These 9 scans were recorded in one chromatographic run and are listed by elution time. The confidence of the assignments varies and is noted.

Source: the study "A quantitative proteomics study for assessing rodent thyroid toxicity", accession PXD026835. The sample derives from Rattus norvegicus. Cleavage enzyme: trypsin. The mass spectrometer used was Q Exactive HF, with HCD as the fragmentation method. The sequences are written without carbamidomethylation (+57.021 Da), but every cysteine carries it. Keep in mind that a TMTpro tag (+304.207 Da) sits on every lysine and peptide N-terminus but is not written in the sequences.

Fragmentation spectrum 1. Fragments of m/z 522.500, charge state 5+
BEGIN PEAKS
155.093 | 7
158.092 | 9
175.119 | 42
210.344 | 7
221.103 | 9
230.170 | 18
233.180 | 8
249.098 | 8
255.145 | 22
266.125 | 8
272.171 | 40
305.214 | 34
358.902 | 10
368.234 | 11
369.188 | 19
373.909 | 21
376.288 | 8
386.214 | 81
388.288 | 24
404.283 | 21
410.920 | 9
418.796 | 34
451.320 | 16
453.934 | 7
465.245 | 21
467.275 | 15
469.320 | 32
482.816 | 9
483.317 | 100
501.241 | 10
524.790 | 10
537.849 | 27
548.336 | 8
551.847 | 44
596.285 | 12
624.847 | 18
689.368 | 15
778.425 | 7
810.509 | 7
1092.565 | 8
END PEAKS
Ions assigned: {"y1 +R": 175.12, "y2 +P": 272.17, "y3 +N": 386.21, "y4 +D": 501.24, "y5++ +K": 467.28, "y6++ +D": 524.79, "y8++ +SL": 624.85, "y9++ +E": 689.37, "b1 +V": 404.28, "b2++ +K": 418.80, "b3++ +E": 483.32, "b4++ +H": 551.85, "b4+++": 368.23, "b5+++ +Q": 410.92, "b6+++ +E": 453.93, "y1-NH3": 158.09, "y2-NH3": 255.15, "y3-NH3": 369.19, "a1": 376.29, "internal HQ": 266.13, "internal DK": 548.34, "tag ion": 305.21}
Best match: VKEHQESLDKDNPR as its M+1 isotope
P(correct): 99%

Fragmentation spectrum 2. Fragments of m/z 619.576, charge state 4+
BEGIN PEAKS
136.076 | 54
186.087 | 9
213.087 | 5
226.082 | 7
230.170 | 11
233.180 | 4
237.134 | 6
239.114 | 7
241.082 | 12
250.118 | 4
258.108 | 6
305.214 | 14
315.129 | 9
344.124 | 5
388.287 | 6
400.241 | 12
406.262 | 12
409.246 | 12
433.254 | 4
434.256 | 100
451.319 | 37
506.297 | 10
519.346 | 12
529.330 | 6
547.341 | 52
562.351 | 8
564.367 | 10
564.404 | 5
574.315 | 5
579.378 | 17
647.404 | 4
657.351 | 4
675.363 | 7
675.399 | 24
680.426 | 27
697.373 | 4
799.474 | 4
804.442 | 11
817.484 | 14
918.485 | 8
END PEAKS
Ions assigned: {"y1 +K": 451.32, "y2 +Q": 579.38, "y3 +T": 680.43, "y4 +H": 817.48, "y4++": 409.25, "y9++": 697.37, "b1 +E": 434.26, "b2 +I": 547.34, "b3 +Q": 675.40, "b4 +E": 804.44, "b5 +N": 918.49, "y2-NH3": 562.35, "y4-H2O": 799.47, "y4-H2O++": 400.24, "b2-H2O": 529.33, "a1": 406.26, "a2": 519.35, "a3": 647.40, "internal GQ": 186.09, "internal VH": 237.13, "internal HT": 239.11, "internal QE": 258.11, "internal GQE": 315.13, "immonium Y": 136.08, "tag ion": 305.21}
Best match: EIQENYGQEYVHTQK as its M+1 isotope
P(correct): 99%

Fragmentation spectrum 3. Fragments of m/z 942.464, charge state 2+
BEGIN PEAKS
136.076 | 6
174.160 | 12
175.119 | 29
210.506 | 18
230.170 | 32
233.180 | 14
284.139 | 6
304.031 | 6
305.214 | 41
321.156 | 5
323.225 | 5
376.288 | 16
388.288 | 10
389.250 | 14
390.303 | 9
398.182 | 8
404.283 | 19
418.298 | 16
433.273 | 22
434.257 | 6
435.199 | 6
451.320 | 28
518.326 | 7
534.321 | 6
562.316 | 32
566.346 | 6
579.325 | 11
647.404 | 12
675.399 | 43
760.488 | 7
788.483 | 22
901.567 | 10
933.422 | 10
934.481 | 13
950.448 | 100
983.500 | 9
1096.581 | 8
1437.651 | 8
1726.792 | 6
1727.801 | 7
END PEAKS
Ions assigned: {"y1 +R": 175.12, "y7": 950.45, "b1 +V": 404.28, "b2 +N": 518.33, "b6": 934.48, "y2-NH3": 321.16, "y3-NH3": 435.20, "y7-NH3": 933.42, "a1": 376.29, "internal PWN": 398.18, "immonium Y": 136.08, "tag ion": 305.21}
Best match: VNATEDPWNTNYR
P(correct): 80%

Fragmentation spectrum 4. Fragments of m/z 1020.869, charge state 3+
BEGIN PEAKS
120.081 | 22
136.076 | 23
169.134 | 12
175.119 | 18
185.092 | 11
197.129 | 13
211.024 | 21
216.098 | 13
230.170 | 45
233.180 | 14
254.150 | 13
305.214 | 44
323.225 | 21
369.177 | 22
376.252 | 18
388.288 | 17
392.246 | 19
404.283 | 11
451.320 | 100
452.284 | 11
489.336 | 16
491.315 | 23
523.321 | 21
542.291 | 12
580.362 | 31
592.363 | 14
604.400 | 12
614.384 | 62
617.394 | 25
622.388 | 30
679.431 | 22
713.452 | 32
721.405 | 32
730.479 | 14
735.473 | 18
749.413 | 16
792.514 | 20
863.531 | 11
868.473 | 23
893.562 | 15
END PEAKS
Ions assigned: {"y1 +R": 175.12, "b1 +A": 376.25, "b2 +I": 489.34, "b3 +Q": 617.39, "b4 +I": 730.48, "b4-NH3": 713.45, "immonium Y": 136.08, "tag ion": 305.21}
Best match: AIQIM[Oxidation]YQNLQQDGLENVHLEQVR as its M+1 isotope
P(correct): 55%

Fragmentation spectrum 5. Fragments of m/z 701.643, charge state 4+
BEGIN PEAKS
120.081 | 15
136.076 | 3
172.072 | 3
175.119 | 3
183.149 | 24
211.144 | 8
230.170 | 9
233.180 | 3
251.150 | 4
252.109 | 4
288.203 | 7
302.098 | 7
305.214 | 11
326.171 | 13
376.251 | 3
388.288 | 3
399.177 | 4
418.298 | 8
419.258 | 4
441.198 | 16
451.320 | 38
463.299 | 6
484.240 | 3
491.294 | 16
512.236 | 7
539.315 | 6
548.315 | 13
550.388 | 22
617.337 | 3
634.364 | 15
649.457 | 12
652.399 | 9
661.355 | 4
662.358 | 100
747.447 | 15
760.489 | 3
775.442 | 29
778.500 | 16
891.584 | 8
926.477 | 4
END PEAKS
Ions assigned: {"y1 +K": 451.32, "y2 +V": 550.39, "y3 +V": 649.46, "y4 +E": 778.50, "y5 +L": 891.58, "b1 +W": 491.29, "b2 +G": 548.32, "b3 +N": 662.36, "b4 +I": 775.44, "y4-H2O": 760.49, "a1": 463.30, "a3": 634.36, "a4": 747.45, "internal GN": 172.07, "internal IP-CO": 183.15, "internal IP": 211.14, "internal HL": 251.15, "internal NH": 252.11, "internal DDA": 302.10, "internal PLD": 326.17, "internal FNH": 399.18, "internal PLDD": 441.20, "internal PLDDA": 512.24, "immonium F": 120.08, "tag ion": 305.21}
Best match: WGNIPLDDAVQFNHLEVVK as its M+1 isotope
P(correct): 99%

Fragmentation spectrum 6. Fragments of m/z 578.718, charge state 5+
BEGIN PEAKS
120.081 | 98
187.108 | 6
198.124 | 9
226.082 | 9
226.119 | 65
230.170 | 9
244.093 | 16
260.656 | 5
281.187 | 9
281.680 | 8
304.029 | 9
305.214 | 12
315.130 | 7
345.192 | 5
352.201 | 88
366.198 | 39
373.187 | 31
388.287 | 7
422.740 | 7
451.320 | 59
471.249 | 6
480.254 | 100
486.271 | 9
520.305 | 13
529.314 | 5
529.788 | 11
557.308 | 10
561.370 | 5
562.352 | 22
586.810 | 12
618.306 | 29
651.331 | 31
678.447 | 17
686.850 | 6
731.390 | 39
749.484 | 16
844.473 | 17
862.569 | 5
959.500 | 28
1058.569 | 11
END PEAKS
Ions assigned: {"y1 +K": 451.32, "y3 +VQ": 678.45, "y4 +A": 749.48, "y5 +L": 862.57, "y2-H2O": 561.37, "y2-NH3": 562.35, "y2-NH3++": 281.68, "b3-CH4SO": 618.31, "b4-CH4SO": 731.39, "b5-CH4SO": 844.47, "b6-CH4SO": 959.50, "b7-CH4SO": 1058.57, "internal NEA": 315.13, "internal PQF": 373.19, "internal PQFL": 486.27, "internal PQFLA": 557.31, "immonium F": 120.08, "tag ion": 305.21}
Best match: DM[Oxidation]DLIDVNEAFAPQFLAVQK as its M+1 isotope
P(correct): 55%

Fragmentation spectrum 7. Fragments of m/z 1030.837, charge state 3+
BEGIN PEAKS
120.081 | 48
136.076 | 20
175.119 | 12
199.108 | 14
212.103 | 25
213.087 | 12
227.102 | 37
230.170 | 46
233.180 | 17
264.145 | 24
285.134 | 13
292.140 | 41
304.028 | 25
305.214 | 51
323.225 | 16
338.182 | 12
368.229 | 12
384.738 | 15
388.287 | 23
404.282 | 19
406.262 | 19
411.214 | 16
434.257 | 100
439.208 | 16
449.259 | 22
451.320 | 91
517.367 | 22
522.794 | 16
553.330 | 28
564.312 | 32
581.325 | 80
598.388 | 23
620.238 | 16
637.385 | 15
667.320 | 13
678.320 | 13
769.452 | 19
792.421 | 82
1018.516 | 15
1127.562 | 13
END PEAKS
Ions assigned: {"y1 +K": 451.32, "y2 +F": 598.39, "y4 +GN": 769.45, "y7 +DEN": 1127.56, "b1 +E": 434.26, "b2 +F": 581.33, "b4 +PN": 792.42, "b6 +PE": 1018.52, "a1": 406.26, "a2": 553.33, "internal PE-CO": 199.11, "internal PN": 212.10, "internal DP": 213.09, "internal PE": 227.10, "internal HF": 285.13, "internal PGH": 292.14, "internal PGHF": 439.21, "internal PEMFD": 620.24, "internal PGHFLD": 667.32, "immonium F": 120.08, "tag ion": 305.21}
Best match: EFPNPEMFDPGHFLDENGNFK as its M+1 isotope
P(correct): 90%

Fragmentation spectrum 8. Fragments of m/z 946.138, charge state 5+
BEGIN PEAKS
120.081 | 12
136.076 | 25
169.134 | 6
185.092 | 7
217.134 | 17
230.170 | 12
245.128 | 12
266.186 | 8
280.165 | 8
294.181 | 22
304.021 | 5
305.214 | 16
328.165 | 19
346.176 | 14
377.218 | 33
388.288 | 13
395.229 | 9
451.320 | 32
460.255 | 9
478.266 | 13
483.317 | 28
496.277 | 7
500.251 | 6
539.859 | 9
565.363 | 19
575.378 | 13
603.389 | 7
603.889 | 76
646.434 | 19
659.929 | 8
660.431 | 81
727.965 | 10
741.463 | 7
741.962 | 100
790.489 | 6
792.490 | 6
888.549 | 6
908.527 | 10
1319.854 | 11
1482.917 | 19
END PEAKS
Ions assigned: {"y1 +K": 451.32, "y2 +N": 565.36, "y4 +NL": 792.49, "y10++": 908.53, "b3++ +KID": 483.32, "b4++ +I": 539.86, "b5++ +A": 575.38, "b6++ +G": 603.89, "b7 +I": 1319.85, "b7++": 660.43, "b8 +Y": 1482.92, "b8++": 741.96, "b9++ +P": 790.49, "b11++ +PV": 888.55, "internal PF-CO": 217.13, "internal PF": 245.13, "internal PPV": 294.18, "internal TPF-H2O": 328.17, "internal TPF": 346.18, "internal PPVT": 395.23, "internal PPVTT": 496.28, "immonium F": 120.08, "immonium Y": 136.08, "tag ion": 305.21}
Best match: KIDIAGIYPPVTTPFTATAEVDYGKLEENLNK as its M+2 isotope
P(correct): 90%

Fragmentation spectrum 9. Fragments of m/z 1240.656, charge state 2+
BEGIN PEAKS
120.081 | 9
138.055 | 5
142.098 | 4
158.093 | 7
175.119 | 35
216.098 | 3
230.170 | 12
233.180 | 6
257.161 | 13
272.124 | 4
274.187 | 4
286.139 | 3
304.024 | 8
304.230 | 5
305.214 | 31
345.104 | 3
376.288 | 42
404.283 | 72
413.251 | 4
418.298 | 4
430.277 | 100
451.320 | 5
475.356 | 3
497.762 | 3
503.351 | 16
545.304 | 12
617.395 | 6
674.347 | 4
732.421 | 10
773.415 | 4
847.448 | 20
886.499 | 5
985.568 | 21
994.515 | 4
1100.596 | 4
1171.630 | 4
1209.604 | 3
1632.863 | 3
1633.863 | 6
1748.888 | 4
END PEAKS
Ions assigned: {"y1 +R": 175.12, "y2 +V": 274.19, "y4 +GV": 430.28, "y5 +D": 545.30, "y6 +E": 674.35, "y7 +V": 773.42, "y8 +L": 886.50, "y9 +V": 985.57, "y10 +D": 1100.60, "y11 +A": 1171.63, "y15": 1632.86, "b1 +V": 404.28, "b2 +V": 503.35, "b3 +N": 617.40, "b4 +D": 732.42, "b5 +D": 847.45, "b6 +F": 994.52, "b8 +SQ": 1209.60, "y1-NH3": 158.09, "y2-NH3": 257.16, "y4-NH3": 413.25, "a1": 376.29, "a2": 475.36, "internal SQ": 216.10, "internal DGV": 272.12, "internal VAD": 286.14, "internal NDD": 345.10, "immonium F": 120.08, "tag ion": 305.21, "y15 iso1": 1633.86}
Best match: VVNDDFSQVADVLVEDGVVR as its M+1 isotope
P(correct): 99%